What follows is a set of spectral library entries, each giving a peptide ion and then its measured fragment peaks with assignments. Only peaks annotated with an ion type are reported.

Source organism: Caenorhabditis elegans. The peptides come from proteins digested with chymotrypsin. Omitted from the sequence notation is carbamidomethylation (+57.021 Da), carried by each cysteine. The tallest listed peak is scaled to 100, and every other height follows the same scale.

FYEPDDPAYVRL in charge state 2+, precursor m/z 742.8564
136.076	29	immonium Y
213.087	4	internal PD
283.144	52	a2
288.203	3	y2
293.113	3	internal YE
311.139	13	b2
328.114	6	internal PDD
332.161	4	internal PAY
359.716	3	y6 2+
387.271	4	y3
550.335	6	y4
587.332	3	internal PAYVR
621.371	5	y5
701.401	2	y6-NH3
718.425	100	y6
833.452	12	y7
948.479	6	y8
1045.532	40	y9
1156.565	3	y10-H2O
1174.575	10	y10
P(correct): 99%